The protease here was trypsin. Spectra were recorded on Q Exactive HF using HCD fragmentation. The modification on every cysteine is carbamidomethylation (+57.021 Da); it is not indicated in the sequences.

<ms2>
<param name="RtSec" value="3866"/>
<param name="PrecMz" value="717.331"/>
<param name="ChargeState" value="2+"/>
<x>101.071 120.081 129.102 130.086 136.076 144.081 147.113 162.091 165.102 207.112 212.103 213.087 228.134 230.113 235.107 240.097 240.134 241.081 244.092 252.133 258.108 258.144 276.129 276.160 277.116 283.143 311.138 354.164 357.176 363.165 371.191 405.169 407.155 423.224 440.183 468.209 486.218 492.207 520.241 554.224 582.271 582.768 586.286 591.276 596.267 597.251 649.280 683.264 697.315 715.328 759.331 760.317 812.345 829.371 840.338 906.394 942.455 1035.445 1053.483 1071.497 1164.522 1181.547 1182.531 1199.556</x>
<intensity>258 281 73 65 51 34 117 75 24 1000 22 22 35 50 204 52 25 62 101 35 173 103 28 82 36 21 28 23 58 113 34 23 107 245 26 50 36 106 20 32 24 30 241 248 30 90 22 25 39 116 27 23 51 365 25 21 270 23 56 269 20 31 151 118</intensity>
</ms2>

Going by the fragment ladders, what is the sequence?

The precursor ion at m/z 717.331 carries charge 2+, so its neutral mass is 1432.647 Da.

y series, read from the C-terminus, starting from water plus a proton (19.018):
y1 147.113: +128.095 = K
y3 423.224: +276.111 = a gap (could be E + F, in either order)
y4 586.286: +163.062 = Y
y5 715.328: +129.042 = E
y6 829.371: +114.043 = N
y7 942.455: +113.084 = L/I
y8 1071.497: +129.042 = E
y9 1199.556: +128.059 = Q
Taking the last y ion from MH+ leaves 234.10 = a gap (could be A + Y, or F + S, or H + P, in either order)

With a proton (1.007) as the starting point, the b ladder from the N-terminus reads:
b2 235.107: +234.100 = a gap (could be A + Y, or F + S, or H + P, in either order)
b3 363.165: +128.058 = Q
b4 492.207: +129.042 = E

The steps fix (234.100 Da)QELNEY(276.111 Da)K, where a mass stands for residues that they leave open. Mass does not tell L from I, so L stands for either.

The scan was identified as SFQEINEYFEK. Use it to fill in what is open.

SF weighs 234.100, for the gap of 234.100.
FE weighs 276.111, for the gap of 276.111.
The peptide's calculated mass is 1432.651 Da.

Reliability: 0.99
Fragment annotation: 147.11 = y1 | 423.22 = y3 | 586.29 = y4 | 715.33 = y5 | 829.37 = y6 | 942.46 = y7 | 1071.50 = y8 | 1199.56 = y9 | 235.11 = b2 | 363.17 = b3 | 492.21 = b4 | 129.10 = y1-H2O | 130.09 = y1-NH3 | 258.14 = y2-H2O | 697.32 = y5-H2O | 812.35 = y6-NH3 | 1053.48 = y8-H2O | 1181.55 = y9-H2O | 1182.53 = y9-NH3 | 591.28 = y9-H2O++ | 207.11 = a2 | 228.13 = int IN | 230.11 = int QE-CO | 240.10 = int QE-H2O | 244.09 = int NE | 258.11 = int QE | 277.12 = int FE | 283.14 = int YF-CO | 311.14 = int YF | 357.18 = int EIN | 371.19 = int QEI | 407.16 = int NEY | 440.18 = int EYF | 486.22 = int EINE | 520.24 = int INEY | 554.22 = int NEYF | 101.07 = Q immonium | 120.08 = F immonium | 136.08 = Y immonium